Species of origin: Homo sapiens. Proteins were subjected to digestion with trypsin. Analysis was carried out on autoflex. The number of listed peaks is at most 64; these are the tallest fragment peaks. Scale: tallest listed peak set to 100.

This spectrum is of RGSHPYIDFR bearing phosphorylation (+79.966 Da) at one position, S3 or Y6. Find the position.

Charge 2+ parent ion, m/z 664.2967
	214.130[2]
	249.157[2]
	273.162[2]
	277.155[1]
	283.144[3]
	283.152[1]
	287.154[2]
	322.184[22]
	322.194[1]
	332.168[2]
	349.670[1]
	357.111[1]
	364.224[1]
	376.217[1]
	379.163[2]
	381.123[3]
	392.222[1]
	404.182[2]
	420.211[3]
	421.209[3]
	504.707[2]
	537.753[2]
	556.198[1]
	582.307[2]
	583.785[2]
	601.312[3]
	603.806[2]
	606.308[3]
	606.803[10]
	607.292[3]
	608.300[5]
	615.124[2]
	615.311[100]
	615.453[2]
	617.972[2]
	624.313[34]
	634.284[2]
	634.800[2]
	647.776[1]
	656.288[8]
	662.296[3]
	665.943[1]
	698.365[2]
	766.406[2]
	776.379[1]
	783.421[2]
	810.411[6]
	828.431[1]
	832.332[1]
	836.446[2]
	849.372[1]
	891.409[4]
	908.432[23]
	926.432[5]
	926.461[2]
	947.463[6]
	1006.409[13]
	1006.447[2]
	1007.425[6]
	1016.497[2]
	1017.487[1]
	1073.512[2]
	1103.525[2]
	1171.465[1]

S3 is the modified position, so the peptide reads RGS[+79.9663]HPYIDFR. Placement on S3 fits b3+ at 381.123, y6+ at 810.411 and y7+ at 947.463; placement on Y6 does not.

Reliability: 99%
Marked peaks: 615.311 -> precursor-H3PO4++; 908.432 -> b8-H3PO4+; 322.184 -> y2+; 1006.409 -> b8+; 810.411 -> y6+; 947.463 -> y7+; 420.211 -> b4-H3PO4+; 381.123 -> b3+; 1073.512 -> y9-H3PO4+; 214.130 -> b2+; 1016.497 -> y8-H3PO4+; 1171.465 -> y9+; 283.152 -> b3-H3PO4+